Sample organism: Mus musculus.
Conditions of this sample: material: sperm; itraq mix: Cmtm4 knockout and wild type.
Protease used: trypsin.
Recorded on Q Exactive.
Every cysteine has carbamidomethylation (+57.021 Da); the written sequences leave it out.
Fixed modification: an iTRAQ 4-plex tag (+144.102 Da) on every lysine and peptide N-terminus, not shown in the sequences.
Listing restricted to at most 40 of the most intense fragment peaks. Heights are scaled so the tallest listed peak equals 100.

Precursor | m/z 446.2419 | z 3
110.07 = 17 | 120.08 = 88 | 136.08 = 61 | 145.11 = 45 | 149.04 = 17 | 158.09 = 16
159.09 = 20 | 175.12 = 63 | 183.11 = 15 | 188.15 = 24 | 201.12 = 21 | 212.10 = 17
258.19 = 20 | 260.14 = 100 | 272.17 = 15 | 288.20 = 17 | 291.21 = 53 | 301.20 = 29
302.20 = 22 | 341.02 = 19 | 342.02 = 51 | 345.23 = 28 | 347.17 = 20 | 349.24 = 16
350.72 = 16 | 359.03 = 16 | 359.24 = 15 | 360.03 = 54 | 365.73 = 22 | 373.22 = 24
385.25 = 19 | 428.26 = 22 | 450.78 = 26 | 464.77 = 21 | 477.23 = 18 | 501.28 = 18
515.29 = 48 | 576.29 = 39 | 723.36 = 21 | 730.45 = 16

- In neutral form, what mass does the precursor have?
  Result 1335.704 Da; calc: (m/z − 1.00728) × 3.

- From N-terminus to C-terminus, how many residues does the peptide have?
  The peptide has 10 residues.

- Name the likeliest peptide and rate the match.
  {"LQEVFGCAIR": "99%"}

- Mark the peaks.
  - immonium F, 120.08
- whole tag, 145.11
- y1-NH3, 158.09
- y1, 175.12
- b1, 258.19
- y4^2, 260.14
- y2, 288.20
- y3, 359.24
- b3, 515.29
- y5, 576.29
- y6, 723.36

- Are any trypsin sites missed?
  There are none.

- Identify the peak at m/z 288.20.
  The peak at m/z 288.20 is assigned to y2, which represents the last 2 residues (IR), charge 1+.

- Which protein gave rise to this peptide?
  Arginine--tRNA ligase, cytoplasmic (Rars1, Q9D0I9), residues 80 to 89.